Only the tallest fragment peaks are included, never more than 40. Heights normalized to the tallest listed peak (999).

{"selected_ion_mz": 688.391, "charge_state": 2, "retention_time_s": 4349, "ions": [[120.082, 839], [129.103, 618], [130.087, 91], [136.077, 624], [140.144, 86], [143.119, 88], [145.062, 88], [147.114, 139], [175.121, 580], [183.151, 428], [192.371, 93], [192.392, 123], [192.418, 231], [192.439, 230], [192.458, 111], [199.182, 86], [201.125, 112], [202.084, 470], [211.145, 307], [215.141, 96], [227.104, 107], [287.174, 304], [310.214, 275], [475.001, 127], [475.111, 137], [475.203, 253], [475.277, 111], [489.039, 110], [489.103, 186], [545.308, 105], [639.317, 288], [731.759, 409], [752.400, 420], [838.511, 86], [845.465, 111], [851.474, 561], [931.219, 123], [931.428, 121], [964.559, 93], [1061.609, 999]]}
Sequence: SGGLPLVLSM[Dioxidation]LTR [0.85]
Modified residues: dioxidation on M10 | Elemental formula: C59H106N16O19S | Calculated monoisotopic mass: 1374.7541 Da | Matched intensity: 36% | Backbone bonds with an ion: 8 of 12 | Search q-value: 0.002 | Organism: Homo sapiens | Neutral mass: 1374.767 Da | Order taken from the database: S1-G2, S9-T12
Assignments: 145.062 = b2, 175.121 = y1, 202.084 = b3, 310.214 = internal PLV, 639.317 = y5, 752.400 = y6, 851.474 = y7, 964.559 = y8, 1061.609 = y9

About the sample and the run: Source species: Homo sapiens. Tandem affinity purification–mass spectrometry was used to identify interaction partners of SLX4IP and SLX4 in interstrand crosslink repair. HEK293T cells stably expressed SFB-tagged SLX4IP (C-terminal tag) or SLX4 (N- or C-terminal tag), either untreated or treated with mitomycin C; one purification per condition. Experimental condition: strain: HEK293T; material: cells; genotype: stable expression of C-terminal SFB-tagged SLX4IP; treatment: mitomycin C; dose: 100 ng/ml; time: 24 h; extract: tandem affinity purification (streptavidin and S-protein beads). Proteins were digested with trypsin. Data were collected with HCD fragmentation on Q Exactive.